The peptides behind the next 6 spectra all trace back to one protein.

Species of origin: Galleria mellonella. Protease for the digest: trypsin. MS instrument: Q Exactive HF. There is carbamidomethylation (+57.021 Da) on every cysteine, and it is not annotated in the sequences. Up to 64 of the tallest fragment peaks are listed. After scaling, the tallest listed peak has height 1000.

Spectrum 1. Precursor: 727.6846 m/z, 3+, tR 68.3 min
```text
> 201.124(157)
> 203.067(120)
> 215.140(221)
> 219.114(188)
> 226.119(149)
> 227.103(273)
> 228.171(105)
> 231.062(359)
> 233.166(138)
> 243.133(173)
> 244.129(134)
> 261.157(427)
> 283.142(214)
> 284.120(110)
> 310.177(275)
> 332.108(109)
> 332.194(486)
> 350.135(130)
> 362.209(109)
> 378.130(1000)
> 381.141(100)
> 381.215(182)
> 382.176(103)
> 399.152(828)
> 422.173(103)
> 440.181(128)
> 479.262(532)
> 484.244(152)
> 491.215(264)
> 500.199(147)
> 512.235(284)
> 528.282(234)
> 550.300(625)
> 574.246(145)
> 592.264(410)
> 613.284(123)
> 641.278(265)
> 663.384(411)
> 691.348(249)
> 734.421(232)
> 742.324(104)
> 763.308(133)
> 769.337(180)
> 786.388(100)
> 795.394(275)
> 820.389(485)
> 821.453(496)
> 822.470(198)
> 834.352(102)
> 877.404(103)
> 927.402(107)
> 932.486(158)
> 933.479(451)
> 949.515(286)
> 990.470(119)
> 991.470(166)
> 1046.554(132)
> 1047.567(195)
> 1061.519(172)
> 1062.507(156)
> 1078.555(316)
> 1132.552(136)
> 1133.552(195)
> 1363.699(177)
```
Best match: DDFLTPEGDIEQSALAFANK
Certainty: 99%
Ion assignments:
```text
> 201.124(157) unknown
> 203.067(120) a2
> 215.140(221) int(LT)
> 219.114(188) int(AF)
> 226.119(149) unknown
> 227.103(273) int(PE)
> 228.171(105) unknown
> 231.062(359) b2
> 233.166(138) unknown
> 243.133(173) int(IE)
> 244.129(134) y2-17
> 261.157(427) y2
> 283.142(214) unknown
> 284.120(110) unknown
> 310.177(275) unknown
> 332.108(109) unknown
> 332.194(486) y3
> 350.135(130) a3
> 362.209(109) int(FLT)
> 378.130(1000) b3
> 381.141(100) unknown
> 381.215(182) unknown
> 382.176(103) unknown
> 399.152(828) int(PEGD)
> 422.173(103) unknown
> 440.181(128) unknown
> 479.262(532) y4
> 484.244(152) unknown
> 491.215(264) b4
> 500.199(147) unknown
> 512.235(284) int(PEGDI)
> 528.282(234) unknown
> 550.300(625) y5
> 574.246(145) unknown
> 592.264(410) b5
> 613.284(123) unknown
> 641.278(265) int(PEGDIE)
> 663.384(411) y6
> 691.348(249) unknown
> 734.421(232) y7
> 742.324(104) unknown
> 763.308(133) unknown
> 769.337(180) unknown
> 786.388(100) y15-18(2+)
> 795.394(275) y15(2+)
> 820.389(485) unknown
> 821.453(496) y8
> 822.470(198) unknown
> 834.352(102) unknown
> 877.404(103) unknown
> 927.402(107) unknown
> 932.486(158) y9-17
> 933.479(451) unknown
> 949.515(286) y9
> 990.470(119) unknown
> 991.470(166) unknown
> 1046.554(132) unknown
> 1047.567(195) unknown
> 1061.519(172) unknown
> 1062.507(156) unknown
> 1078.555(316) y10
> 1132.552(136) unknown
> 1133.552(195) unknown
> 1363.699(177) y13
```

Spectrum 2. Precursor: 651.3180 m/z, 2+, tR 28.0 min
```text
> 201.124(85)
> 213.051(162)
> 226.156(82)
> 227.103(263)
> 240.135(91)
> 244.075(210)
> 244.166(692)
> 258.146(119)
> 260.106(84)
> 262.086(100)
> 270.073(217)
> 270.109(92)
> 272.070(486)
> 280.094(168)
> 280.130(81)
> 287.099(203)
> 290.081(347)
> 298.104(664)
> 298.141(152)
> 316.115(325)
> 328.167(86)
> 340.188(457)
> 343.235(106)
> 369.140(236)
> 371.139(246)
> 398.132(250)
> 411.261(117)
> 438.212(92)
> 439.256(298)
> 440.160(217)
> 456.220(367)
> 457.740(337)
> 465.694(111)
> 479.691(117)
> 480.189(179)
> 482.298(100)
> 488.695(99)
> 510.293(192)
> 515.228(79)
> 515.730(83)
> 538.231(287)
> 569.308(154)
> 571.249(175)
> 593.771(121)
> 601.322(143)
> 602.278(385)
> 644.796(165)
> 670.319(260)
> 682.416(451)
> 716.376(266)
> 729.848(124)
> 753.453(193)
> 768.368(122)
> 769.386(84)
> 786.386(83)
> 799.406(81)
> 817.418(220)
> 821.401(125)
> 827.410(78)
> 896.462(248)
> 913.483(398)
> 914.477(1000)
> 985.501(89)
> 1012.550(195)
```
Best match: ECVCAPELVPK
Certainty: 99%
Ion assignments:
```text
> 201.124(85) unknown
> 213.051(162) unknown
> 226.156(82) y2-18
> 227.103(263) unknown
> 240.135(91) unknown
> 244.075(210) unknown
> 244.166(692) y2
> 258.146(119) unknown
> 260.106(84) unknown
> 262.086(100) a2
> 270.073(217) unknown
> 270.109(92) unknown
> 272.070(486) b2-18
> 280.094(168) unknown
> 280.130(81) int(APE-18)
> 287.099(203) unknown
> 290.081(347) b2
> 298.104(664) unknown
> 298.141(152) int(APE)
> 316.115(325) unknown
> 328.167(86) unknown
> 340.188(457) int(PEL)
> 343.235(106) y3
> 369.140(236) unknown
> 371.139(246) b3-18
> 398.132(250) unknown
> 411.261(117) unknown
> 438.212(92) unknown
> 439.256(298) int(PELV)
> 440.160(217) unknown
> 456.220(367) unknown
> 457.740(337) unknown
> 465.694(111) unknown
> 479.691(117) unknown
> 480.189(179) unknown
> 482.298(100) unknown
> 488.695(99) unknown
> 510.293(192) unknown
> 515.228(79) unknown
> 515.730(83) unknown
> 538.231(287) unknown
> 569.308(154) unknown
> 571.249(175) unknown
> 593.771(121) unknown
> 601.322(143) unknown
> 602.278(385) unknown
> 644.796(165) unknown
> 670.319(260) unknown
> 682.416(451) y6
> 716.376(266) unknown
> 729.848(124) unknown
> 753.453(193) y7
> 768.368(122) unknown
> 769.386(84) unknown
> 786.386(83) unknown
> 799.406(81) unknown
> 817.418(220) unknown
> 821.401(125) unknown
> 827.410(78) unknown
> 896.462(248) y8-17
> 913.483(398) y8
> 914.477(1000) unknown
> 985.501(89) unknown
> 1012.550(195) y9
```

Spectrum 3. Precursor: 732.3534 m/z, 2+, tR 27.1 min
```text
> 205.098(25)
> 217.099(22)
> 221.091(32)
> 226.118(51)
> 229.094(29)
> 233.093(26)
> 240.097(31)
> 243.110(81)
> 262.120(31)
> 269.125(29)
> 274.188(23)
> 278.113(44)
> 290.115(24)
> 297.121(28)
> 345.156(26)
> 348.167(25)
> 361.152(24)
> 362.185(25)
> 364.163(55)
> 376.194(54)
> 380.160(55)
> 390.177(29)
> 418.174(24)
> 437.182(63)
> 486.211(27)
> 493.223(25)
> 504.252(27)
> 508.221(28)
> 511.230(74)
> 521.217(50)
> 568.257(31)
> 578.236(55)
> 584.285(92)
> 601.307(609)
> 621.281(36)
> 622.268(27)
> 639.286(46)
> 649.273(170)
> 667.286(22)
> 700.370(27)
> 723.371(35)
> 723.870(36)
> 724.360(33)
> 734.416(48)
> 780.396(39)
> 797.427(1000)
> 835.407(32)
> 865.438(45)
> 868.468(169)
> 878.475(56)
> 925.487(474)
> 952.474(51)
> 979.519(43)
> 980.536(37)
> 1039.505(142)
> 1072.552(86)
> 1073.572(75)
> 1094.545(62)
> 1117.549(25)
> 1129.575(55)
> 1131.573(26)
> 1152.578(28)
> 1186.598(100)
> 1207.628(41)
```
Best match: GGYGGFGAPVPQSNR
Certainty: 90%
Ion assignments:
```text
> 205.098(25) int(GF)
> 217.099(22) unknown
> 221.091(32) int(GY)
> 226.118(51) int(PQ)
> 229.094(29) unknown
> 233.093(26) unknown
> 240.097(31) unknown
> 243.110(81) unknown
> 262.120(31) int(GGF)
> 269.125(29) unknown
> 274.188(23) unknown
> 278.113(44) b3
> 290.115(24) unknown
> 297.121(28) unknown
> 345.156(26) unknown
> 348.167(25) unknown
> 361.152(24) unknown
> 362.185(25) unknown
> 364.163(55) unknown
> 376.194(54) y3
> 380.160(55) unknown
> 390.177(29) unknown
> 418.174(24) unknown
> 437.182(63) unknown
> 486.211(27) unknown
> 493.223(25) unknown
> 504.252(27) y4
> 508.221(28) unknown
> 511.230(74) unknown
> 521.217(50) b6-18
> 568.257(31) unknown
> 578.236(55) b7-18
> 584.285(92) y5-17
> 601.307(609) y5
> 621.281(36) unknown
> 622.268(27) unknown
> 639.286(46) a8
> 649.273(170) b8-18
> 667.286(22) b8
> 700.370(27) y6
> 723.371(35) unknown
> 723.870(36) unknown
> 724.360(33) unknown
> 734.416(48) unknown
> 780.396(39) y7-17
> 797.427(1000) y7
> 835.407(32) unknown
> 865.438(45) unknown
> 868.468(169) y8
> 878.475(56) unknown
> 925.487(474) y9
> 952.474(51) unknown
> 979.519(43) unknown
> 980.536(37) unknown
> 1039.505(142) unknown
> 1072.552(86) y10
> 1073.572(75) unknown
> 1094.545(62) unknown
> 1117.549(25) unknown
> 1129.575(55) y11
> 1131.573(26) unknown
> 1152.578(28) unknown
> 1186.598(100) y12
> 1207.628(41) unknown
```

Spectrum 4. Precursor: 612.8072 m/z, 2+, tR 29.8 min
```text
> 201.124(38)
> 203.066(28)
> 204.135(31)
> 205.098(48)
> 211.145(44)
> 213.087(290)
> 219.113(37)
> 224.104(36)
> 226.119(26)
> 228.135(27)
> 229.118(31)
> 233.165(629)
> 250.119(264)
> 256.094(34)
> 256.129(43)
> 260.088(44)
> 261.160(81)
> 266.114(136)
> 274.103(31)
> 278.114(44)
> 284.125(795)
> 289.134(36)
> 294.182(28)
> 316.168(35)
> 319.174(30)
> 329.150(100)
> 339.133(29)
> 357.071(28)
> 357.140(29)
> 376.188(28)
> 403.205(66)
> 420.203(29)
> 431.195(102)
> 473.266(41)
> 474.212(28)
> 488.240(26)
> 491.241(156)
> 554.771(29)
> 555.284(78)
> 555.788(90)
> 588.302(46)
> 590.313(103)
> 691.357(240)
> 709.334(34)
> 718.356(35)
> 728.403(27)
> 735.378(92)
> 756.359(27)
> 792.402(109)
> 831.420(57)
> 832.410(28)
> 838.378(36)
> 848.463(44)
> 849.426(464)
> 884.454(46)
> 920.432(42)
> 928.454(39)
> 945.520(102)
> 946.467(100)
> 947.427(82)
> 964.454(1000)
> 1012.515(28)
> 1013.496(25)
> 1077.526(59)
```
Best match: FIDGTTVANMR
Certainty: 99%
Ion assignments:
```text
> 201.124(38) int(TV)
> 203.066(28) unknown
> 204.135(31) unknown
> 205.098(48) unknown
> 211.145(44) unknown
> 213.087(290) unknown
> 219.113(37) unknown
> 224.104(36) unknown
> 226.119(26) unknown
> 228.135(27) unknown
> 229.118(31) int(ID)
> 233.165(629) a2
> 250.119(264) unknown
> 256.094(34) int(DGT-18)
> 256.129(43) unknown
> 260.088(44) unknown
> 261.160(81) b2
> 266.114(136) unknown
> 274.103(31) int(DGT)
> 278.114(44) unknown
> 284.125(795) unknown
> 289.134(36) y2-17
> 294.182(28) unknown
> 316.168(35) unknown
> 319.174(30) unknown
> 329.150(100) unknown
> 339.133(29) unknown
> 357.071(28) unknown
> 357.140(29) unknown
> 376.188(28) b3
> 403.205(66) unknown
> 420.203(29) y3
> 431.195(102) unknown
> 473.266(41) unknown
> 474.212(28) y4-17
> 488.240(26) unknown
> 491.241(156) y4
> 554.771(29) unknown
> 555.284(78) unknown
> 555.788(90) unknown
> 588.302(46) unknown
> 590.313(103) y5
> 691.357(240) y6
> 709.334(34) unknown
> 718.356(35) unknown
> 728.403(27) unknown
> 735.378(92) unknown
> 756.359(27) unknown
> 792.402(109) y7
> 831.420(57) y8-18
> 832.410(28) unknown
> 838.378(36) unknown
> 848.463(44) unknown
> 849.426(464) y8
> 884.454(46) unknown
> 920.432(42) unknown
> 928.454(39) unknown
> 945.520(102) unknown
> 946.467(100) unknown
> 947.427(82) y9-17
> 964.454(1000) y9
> 1012.515(28) unknown
> 1013.496(25) unknown
> 1077.526(59) unknown
```

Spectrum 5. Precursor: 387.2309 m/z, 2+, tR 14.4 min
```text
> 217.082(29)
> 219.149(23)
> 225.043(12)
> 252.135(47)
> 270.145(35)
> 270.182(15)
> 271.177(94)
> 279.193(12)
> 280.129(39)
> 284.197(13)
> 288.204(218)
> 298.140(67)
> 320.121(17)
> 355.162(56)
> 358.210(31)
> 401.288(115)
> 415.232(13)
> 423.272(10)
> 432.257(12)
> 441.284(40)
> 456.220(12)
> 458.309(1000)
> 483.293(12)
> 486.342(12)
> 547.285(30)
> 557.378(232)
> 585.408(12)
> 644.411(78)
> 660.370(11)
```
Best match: ESVGLIR
Certainty: 99%
Ion assignments:
```text
> 217.082(29) b2
> 219.149(23) unknown
> 225.043(12) unknown
> 252.135(47) unknown
> 270.145(35) unknown
> 270.182(15) int(VGL)
> 271.177(94) y2-17
> 279.193(12) y5(2+)
> 280.129(39) unknown
> 284.197(13) int(GLI)
> 288.204(218) y2
> 298.140(67) b3-18
> 320.121(17) unknown
> 355.162(56) b4-18
> 358.210(31) unknown
> 401.288(115) y3
> 415.232(13) unknown
> 423.272(10) unknown
> 432.257(12) unknown
> 441.284(40) y4-17
> 456.220(12) unknown
> 458.309(1000) y4
> 483.293(12) unknown
> 486.342(12) unknown
> 547.285(30) unknown
> 557.378(232) y5
> 585.408(12) unknown
> 644.411(78) y6
> 660.370(11) unknown
```

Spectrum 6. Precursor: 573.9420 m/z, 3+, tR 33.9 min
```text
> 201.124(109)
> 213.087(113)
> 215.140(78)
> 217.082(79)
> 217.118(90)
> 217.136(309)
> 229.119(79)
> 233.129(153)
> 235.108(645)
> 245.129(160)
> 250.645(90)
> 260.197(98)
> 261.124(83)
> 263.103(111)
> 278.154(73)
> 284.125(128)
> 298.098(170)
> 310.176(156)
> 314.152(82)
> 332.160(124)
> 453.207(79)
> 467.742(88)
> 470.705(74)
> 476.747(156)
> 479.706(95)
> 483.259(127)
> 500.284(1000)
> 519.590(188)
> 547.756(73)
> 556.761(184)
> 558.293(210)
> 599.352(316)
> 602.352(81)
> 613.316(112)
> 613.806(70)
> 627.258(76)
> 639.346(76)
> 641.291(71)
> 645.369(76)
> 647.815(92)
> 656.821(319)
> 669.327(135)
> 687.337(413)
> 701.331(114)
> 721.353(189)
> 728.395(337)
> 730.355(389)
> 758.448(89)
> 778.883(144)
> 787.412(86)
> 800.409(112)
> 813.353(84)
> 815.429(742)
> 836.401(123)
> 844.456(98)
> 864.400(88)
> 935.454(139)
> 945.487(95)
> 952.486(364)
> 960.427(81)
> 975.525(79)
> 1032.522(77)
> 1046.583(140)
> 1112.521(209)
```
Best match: YPFSLCHSEVPVER
Certainty: 90%
Ion assignments:
```text
> 201.124(109) int(SL)
> 213.087(113) unknown
> 215.140(78) unknown
> 217.082(79) int(SE)
> 217.118(90) unknown
> 217.136(309) int(PF-28)
> 229.119(79) int(EV)
> 233.129(153) a2
> 235.108(645) int(FS)
> 245.129(160) int(PF)
> 250.645(90) y4(2+)
> 260.197(98) unknown
> 261.124(83) b2
> 263.103(111) unknown
> 278.154(73) unknown
> 284.125(128) unknown
> 298.098(170) int(CH)
> 310.176(156) unknown
> 314.152(82) int(PFS-18)
> 332.160(124) int(PFS)
> 453.207(79) b7(2+)
> 467.742(88) y8-18(2+)
> 470.705(74) unknown
> 476.747(156) y8(2+)
> 479.706(95) unknown
> 483.259(127) y4-17
> 500.284(1000) y4
> 519.590(188) y13(3+)
> 547.756(73) y9-18(2+)
> 556.761(184) y9(2+)
> 558.293(210) unknown
> 599.352(316) y5
> 602.352(81) unknown
> 613.316(112) unknown
> 613.806(70) unknown
> 627.258(76) unknown
> 639.346(76) unknown
> 641.291(71) unknown
> 645.369(76) unknown
> 647.815(92) y11-18(2+)
> 656.821(319) y11(2+)
> 669.327(135) unknown
> 687.337(413) unknown
> 701.331(114) unknown
> 721.353(189) y12-18(2+)
> 728.395(337) y6
> 730.355(389) y12(2+)
> 758.448(89) unknown
> 778.883(144) y13(2+)
> 787.412(86) unknown
> 800.409(112) unknown
> 813.353(84) unknown
> 815.429(742) y7
> 836.401(123) unknown
> 844.456(98) unknown
> 864.400(88) unknown
> 935.454(139) y8-17
> 945.487(95) unknown
> 952.486(364) y8
> 960.427(81) unknown
> 975.525(79) unknown
> 1032.522(77) unknown
> 1046.583(140) unknown
> 1112.521(209) y9
```

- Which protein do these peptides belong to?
  Hemocytin (LOC113515727, A0ABM3N1K1).